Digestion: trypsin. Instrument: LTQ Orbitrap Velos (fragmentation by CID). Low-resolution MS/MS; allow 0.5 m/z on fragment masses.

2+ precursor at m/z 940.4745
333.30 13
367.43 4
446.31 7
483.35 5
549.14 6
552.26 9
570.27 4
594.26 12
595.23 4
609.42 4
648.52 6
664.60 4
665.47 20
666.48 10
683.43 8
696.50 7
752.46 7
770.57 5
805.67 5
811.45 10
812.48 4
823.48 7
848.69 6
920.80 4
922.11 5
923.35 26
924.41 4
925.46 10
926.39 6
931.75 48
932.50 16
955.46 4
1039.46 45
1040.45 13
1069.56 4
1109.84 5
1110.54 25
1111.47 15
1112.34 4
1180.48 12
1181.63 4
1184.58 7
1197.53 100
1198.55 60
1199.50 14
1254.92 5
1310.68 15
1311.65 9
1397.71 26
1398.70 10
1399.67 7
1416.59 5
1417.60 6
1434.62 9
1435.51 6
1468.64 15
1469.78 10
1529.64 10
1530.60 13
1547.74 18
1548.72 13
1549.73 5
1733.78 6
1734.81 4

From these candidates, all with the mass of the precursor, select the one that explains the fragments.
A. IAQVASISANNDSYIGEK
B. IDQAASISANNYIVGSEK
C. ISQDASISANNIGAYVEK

Choose A, IAQVASISANNDSYIGEK. In terms of matched b and y ions, the counts are 23 for A, 2 for B and 4 for C.

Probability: 99%
Peak assignments: 333.30 y3, 446.31 y4, 483.35 b5, 552.26 b6-18, 570.27 b6, 609.42 y5, 665.47 b7-18, 683.43 b7, 696.50 y6, 752.46 b8-18, 770.57 b8, 811.45 y7, 812.48 y7 isotope, 823.48 b9-18, 848.69 y16^2, 925.46 y8, 926.39 y8 isotope, 931.75 prec-18^2, 955.46 b10, 1039.46 y9, 1040.45 y9 isotope, 1069.56 b11, 1110.54 y10, 1111.47 y10 isotope, 1180.48 y11-17, 1181.63 y11-17 isotope, 1184.58 b12, 1197.53 y11, 1198.55 y11 isotope, 1310.68 y12, 1311.65 y12 isotope, 1397.71 y13, 1398.70 y13 isotope, 1416.59 b14-18, 1417.60 b14-17, 1434.62 b14, 1435.51 b14 isotope, 1468.64 y14, 1469.78 y14 isotope, 1547.74 b15, 1548.72 b15 isotope, 1733.78 b17, 1734.81 b17 isotope